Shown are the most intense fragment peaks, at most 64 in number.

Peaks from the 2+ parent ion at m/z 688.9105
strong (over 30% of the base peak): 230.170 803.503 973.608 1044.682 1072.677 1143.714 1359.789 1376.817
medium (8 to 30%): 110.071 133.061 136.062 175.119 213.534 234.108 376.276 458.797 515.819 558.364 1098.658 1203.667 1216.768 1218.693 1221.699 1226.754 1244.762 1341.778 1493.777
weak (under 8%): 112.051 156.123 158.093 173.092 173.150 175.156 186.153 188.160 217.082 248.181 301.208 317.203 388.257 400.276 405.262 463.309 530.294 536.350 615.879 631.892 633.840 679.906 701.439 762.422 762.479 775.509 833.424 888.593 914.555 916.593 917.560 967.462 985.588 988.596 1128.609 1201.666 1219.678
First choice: [TMT6plex]-SK[TMT6plex]ELGVATN
How sure: confident
PTMs: a TMT 6/10/11-plex tag on the N-terminus and a TMT 6/10/11-plex tag on K2
Chemical formula: C54[13C]8H107N13[15N]2O19
Calculated monoisotopic mass: 1375.8077 Da
Precursor mass error: -0.9 ppm
Share of listed intensity explained: 65%
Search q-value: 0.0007
Protein: Bifunctional methylenetetrahydrofolate dehydrogenase/cyclohydrolase, mitochondrial (MTHFD2, P13995)
Neutral mass: 1375.806 Da
Assignments: 133.061 -> y(1); 173.092 -> int. AT; 217.082 -> y(2)-NH3; 230.170 -> intact tag; 234.108 -> y(2); 317.203 -> b(1); 458.797 -> b(4)(2+); 679.906 -> p-H2O(2+); 775.509 -> a(3); 803.503 -> b(3); 888.593 -> a(4); 916.593 -> b(4); 973.608 -> b(5); 1044.682 -> a(6); 1072.677 -> b(6); 1143.714 -> b(7); 1216.768 -> a(8); 1226.754 -> b(8)-H2O; 1244.762 -> b(8); 1376.817 -> p

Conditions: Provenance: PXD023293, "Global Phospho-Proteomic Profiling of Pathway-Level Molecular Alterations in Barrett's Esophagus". Biological source: Homo sapiens. enzyme=trypsin. The instrument was Q Exactive HF-X. Processing: isotope clusters collapsed and converted to charge 1; other peaks left as measured.